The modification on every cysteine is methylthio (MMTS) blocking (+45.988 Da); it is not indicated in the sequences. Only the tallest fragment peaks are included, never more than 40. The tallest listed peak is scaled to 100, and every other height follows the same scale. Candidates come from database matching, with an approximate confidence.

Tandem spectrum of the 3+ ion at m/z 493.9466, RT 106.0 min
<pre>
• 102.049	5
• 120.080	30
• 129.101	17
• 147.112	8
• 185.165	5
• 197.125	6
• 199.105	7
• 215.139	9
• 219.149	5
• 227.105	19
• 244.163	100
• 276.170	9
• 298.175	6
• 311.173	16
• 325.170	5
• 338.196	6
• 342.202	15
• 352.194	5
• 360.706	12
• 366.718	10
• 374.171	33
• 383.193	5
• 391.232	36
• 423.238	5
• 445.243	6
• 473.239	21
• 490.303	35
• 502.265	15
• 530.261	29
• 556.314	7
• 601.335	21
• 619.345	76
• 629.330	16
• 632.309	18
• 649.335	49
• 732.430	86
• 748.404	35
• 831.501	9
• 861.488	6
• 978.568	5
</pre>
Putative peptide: FKPEFVLEVFPK
Reliability: 99%
Mods: none
Calculated monoisotopic mass: 1478.8173 Da
Error: +0.4 ppm
Intensity explained: 82%
Cleavages seen: 9 of 11
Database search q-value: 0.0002
Stretches of unproven order: F1-K2, P3-E4
Ion assignments:
<pre>
• 102.049	5 [n/a]
• 120.080	30 [immonium F]
• 129.101	17 [y_1-H2O]
• 147.112	8 [y_1]
• 185.165	5 [n/a]
• 197.125	6 [n/a]
• 199.105	7 [n/a]
• 215.139	9 [n/a]
• 219.149	5 [n/a]
• 227.105	19 [PE internal]
• 244.163	100 [y_2]
• 276.170	9 [b_2]
• 298.175	6 [n/a]
• 311.173	16 [n/a]
• 325.170	5 [b_5^2]
• 338.196	6 [n/a]
• 342.202	15 [VLE internal]
• 352.194	5 [n/a]
• 360.706	12 [n/a]
• 366.718	10 [y_6^2]
• 374.171	33 [PEF internal]
• 383.193	5 [n/a]
• 391.232	36 [y_3]
• 423.238	5 [n/a]
• 445.243	6 [n/a]
• 473.239	21 [PEFV internal]
• 490.303	35 [y_4]
• 502.265	15 [b_4]
• 530.261	29 [n/a]
• 556.314	7 [n/a]
• 601.335	21 [y_5-H2O]
• 619.345	76 [y_5]
• 629.330	16 [n/a]
• 632.309	18 [b_5-NH3]
• 649.335	49 [b_5]
• 732.430	86 [y_6]
• 748.404	35 [b_6]
• 831.501	9 [y_7]
• 861.488	6 [b_7]
• 978.568	5 [y_8]
</pre>

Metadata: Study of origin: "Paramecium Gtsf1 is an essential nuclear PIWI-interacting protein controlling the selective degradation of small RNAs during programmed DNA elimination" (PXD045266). This one is from Paramecium triaurelia. The sample: strain: 51; material: whole cells; time: about 1.5 h before onset of autogamy; extract: anti-FLAG immunoprecipitation. Protein digestion was performed with trypsin. The experiment used LTQ Orbitrap Elite as its mass spectrometer.